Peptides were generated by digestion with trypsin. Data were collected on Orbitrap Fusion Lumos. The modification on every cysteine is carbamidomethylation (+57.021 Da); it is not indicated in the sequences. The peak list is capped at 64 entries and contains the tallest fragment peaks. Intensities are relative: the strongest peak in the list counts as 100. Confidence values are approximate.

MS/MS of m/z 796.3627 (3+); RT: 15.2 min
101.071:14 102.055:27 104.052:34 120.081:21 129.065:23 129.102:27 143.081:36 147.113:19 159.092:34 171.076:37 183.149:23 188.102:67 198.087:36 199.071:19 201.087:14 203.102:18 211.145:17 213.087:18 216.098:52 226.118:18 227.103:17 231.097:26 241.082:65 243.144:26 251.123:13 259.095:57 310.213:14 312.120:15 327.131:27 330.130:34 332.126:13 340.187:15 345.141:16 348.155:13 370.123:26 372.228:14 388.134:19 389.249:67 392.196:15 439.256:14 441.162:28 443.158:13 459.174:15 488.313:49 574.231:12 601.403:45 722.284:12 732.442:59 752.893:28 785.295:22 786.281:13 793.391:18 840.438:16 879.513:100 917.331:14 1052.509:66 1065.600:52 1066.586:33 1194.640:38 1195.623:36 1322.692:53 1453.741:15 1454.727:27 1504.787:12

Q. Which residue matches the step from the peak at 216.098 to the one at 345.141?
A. The two peaks differ by 129.043; this matches glutamate (E), residue mass 129.043.

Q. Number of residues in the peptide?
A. It contains 19 residues.

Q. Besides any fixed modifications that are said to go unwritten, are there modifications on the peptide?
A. No reportable modification.

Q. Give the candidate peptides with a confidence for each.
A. NTEEEEAMMQEWFMLVNKK
Assignment confidence: high
Lower-ranked matches: none found

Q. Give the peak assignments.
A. 147.113 -> y1 | 389.249 -> y3 | 601.403 -> y5 | 732.442 -> y6 | 879.513 -> y7 | 1065.600 -> y8 | 1194.640 -> y9 | 1322.692 -> y10 | 1453.741 -> y11 | 216.098 -> b2 | 345.141 -> b3 | 129.102 -> y1-H2O | 372.228 -> y3-NH3 | 198.087 -> b2-H2O | 199.071 -> b2-NH3 | 327.131 -> b3-H2O | 785.295 -> b7-H2O | 786.281 -> b7-NH3 | 188.102 -> a2 | 201.087 -> int EA | 203.102 -> int TE-CO | 213.087 -> int TE-H2O | 231.097 -> int TE | 243.144 -> int NK | 312.120 -> int EEA-H2O | 330.130 -> int EEA | 332.126 -> int EAM | 370.123 -> int EEE-H2O | 388.134 -> int EEE | 459.174 -> int EEEA | 101.071 -> Imm-Q | 102.055 -> Imm-E | 104.052 -> Imm-M | 120.081 -> Imm-F | 159.092 -> Imm-W

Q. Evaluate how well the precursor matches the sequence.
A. The error is +0.8 ppm relative to the theoretical m/z of 796.3621.